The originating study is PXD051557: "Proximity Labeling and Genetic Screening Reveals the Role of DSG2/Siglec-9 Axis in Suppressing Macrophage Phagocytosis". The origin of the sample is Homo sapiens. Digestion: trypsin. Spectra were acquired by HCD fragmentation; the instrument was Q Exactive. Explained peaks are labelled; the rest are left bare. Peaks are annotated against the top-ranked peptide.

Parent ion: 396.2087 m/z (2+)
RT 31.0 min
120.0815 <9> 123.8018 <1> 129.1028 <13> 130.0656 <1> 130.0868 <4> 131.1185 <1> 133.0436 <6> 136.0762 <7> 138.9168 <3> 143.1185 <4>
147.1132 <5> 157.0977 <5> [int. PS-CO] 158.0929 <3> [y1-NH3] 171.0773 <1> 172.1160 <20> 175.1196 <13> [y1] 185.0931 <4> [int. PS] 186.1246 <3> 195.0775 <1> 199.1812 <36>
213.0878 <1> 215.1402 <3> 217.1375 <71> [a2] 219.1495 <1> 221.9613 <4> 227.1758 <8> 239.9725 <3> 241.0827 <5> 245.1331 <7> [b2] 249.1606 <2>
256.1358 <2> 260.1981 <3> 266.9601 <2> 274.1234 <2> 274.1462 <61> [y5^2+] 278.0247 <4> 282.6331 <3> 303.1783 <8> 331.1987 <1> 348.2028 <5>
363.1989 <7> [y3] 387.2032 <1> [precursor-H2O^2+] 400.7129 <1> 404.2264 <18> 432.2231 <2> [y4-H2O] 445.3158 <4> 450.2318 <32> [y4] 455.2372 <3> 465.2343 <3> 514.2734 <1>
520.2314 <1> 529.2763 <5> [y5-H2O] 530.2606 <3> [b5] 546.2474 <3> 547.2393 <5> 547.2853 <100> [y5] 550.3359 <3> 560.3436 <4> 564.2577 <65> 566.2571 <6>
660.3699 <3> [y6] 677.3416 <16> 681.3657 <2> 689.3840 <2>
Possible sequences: {"MLPSTSR": "very strong"}
Monoisotopic mass: 790.4007 Da; Source protein: 26S proteasome non-ATPase regulatory subunit 3 (PSMD3, O43242); Location: 100-106; Stretches of unproven order: none